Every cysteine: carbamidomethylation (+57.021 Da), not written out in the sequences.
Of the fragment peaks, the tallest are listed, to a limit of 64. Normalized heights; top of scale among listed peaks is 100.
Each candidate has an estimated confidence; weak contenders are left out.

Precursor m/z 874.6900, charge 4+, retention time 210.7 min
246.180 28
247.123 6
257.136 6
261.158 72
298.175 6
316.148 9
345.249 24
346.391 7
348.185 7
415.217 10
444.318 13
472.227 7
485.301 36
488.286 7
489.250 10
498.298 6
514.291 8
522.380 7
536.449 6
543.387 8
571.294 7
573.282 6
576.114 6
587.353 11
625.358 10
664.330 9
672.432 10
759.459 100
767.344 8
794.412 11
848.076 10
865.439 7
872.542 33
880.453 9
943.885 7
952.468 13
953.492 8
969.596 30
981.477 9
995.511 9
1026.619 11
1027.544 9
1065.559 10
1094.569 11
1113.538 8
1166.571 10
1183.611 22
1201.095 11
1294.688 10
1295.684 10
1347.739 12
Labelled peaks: y2 +VK = 246.180; y3 +V = 345.249; y4 +V = 444.318; y5 +V = 543.387; y6 +E = 672.432; y7 +S = 759.459; y8 +I = 872.542; y9 +P = 969.596; y9++ = 485.301; y10 +G = 1026.619; y13 +SSF = 1347.739; y20++ = 1094.569; b2 +LF = 261.158; b6 = 587.353; y16-NH3++ = 865.439; internal PIS = 298.175; internal SEV = 316.148; internal SEVV = 415.217; internal PISEVV = 625.358
Interpretation: LFVGGLNFN(deam)TDEQALEDHFSSFGPISEVVVVK (confidence 40%) or LFVGGLN(deam)FNTDEQALEDHFSSFGPISEVVVVK (confidence 35%) or LFVGGLNFNTDEQALEDHFSSFGPISEVVVVK as its M+1 isotope (confidence 5%) or LFVGGLNFNTDEQ(deam)ALEDHFSSFGPISEVVVVK (confidence 5%)
Protein: RNA-binding protein 3 (RBM3, P98179) | Neutral mass: 3494.731 Da

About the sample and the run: Biological source: Homo sapiens. The sample: material: saphenous vein tissue; clinical group: normal saphenous vein; extract: 0.5 M NaCl extract. Protein cleavage by trypsin. Precursor fragmentation: HCD.